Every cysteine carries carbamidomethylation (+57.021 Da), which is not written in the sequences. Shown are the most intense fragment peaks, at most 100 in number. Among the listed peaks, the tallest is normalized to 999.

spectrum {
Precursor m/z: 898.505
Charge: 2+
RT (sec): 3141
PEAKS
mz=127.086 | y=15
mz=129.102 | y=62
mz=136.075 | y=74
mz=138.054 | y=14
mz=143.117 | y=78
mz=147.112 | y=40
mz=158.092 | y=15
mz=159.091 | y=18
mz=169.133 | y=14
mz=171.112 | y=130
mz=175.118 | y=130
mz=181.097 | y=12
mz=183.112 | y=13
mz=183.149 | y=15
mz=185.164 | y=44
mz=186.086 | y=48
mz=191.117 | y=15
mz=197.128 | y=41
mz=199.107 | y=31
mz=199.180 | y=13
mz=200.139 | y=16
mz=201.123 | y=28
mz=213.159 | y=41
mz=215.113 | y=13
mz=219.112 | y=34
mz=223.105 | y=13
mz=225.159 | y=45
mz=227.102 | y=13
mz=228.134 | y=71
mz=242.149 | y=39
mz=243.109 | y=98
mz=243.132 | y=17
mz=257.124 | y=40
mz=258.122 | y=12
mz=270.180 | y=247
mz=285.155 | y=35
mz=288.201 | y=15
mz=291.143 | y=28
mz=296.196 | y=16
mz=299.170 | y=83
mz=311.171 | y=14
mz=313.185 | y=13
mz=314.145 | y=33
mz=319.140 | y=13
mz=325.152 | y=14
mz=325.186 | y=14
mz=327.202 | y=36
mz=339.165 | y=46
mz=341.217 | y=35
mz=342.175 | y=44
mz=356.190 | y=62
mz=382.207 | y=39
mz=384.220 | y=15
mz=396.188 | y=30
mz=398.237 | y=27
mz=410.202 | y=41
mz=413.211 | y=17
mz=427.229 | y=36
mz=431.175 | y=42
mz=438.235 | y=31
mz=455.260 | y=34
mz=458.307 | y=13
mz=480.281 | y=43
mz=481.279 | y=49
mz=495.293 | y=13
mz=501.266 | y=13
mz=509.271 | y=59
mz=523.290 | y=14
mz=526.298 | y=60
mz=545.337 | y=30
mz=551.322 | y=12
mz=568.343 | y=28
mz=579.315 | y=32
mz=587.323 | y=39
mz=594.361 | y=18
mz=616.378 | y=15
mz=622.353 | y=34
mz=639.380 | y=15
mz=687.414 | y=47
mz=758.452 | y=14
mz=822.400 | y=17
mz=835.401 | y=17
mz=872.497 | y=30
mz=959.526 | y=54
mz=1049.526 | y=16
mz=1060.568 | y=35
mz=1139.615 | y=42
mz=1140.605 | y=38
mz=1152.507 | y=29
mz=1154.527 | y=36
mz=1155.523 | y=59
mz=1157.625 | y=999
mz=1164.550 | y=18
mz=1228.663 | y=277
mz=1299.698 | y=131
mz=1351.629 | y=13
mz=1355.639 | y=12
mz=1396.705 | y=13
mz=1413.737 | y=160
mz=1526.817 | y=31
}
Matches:
- GIVINAAPTSNAAASGLLR (secure, 99%)
Molecular formula: C77H134N24O25
Calculated monoisotopic mass: 1794.9952 Da
Explained intensity: 64%
Bond coverage: 16 of 18
From protein: Peptidase M50 domain-containing protein (PTTT1_LOCUS22573, A0A8J9S6T3)
Protein positions: 29-47
Species: Phaeodactylum tricornutum
Peak assignments: 143.117 is a2, 158.092 is y1-NH3, 171.112 is b2, 175.118 is y1, 181.097 is int(PT-H2O), 185.164 is int(IV-CO), 186.086 is int(NA), 199.107 is int(PT), 200.139 is int(IN-CO), 213.159 is int(IV), 228.134 is int(IN), 257.124 is int(NAA), 270.180 is b3, 288.201 is y2, 299.170 is int(INA), 327.202 is int(VIN), 398.237 is int(VINA), 458.307 is y4, 480.281 is b5-NH3, 545.337 is y5, 551.322 is b6-NH3, 568.343 is b6, 579.315 is y12 2+, 616.378 is y6, 622.353 is b7-NH3, 639.380 is b7, 687.414 is y7, 758.452 is y8, 872.497 is y9, 959.526 is y10, 1060.568 is y11, 1139.615 is y12-H2O, 1140.605 is y12-NH3, 1157.625 is y12, 1228.663 is y13, 1299.698 is y14, 1396.705 is y15-NH3, 1413.737 is y15, 1526.817 is y16

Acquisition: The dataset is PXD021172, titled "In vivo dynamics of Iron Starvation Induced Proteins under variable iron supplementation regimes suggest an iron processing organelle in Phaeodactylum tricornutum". The specimen is from Phaeodactylum tricornutum. Sample conditions: material: cells. Enzyme: trypsin. The spectra were recorded on Q Exactive Plus.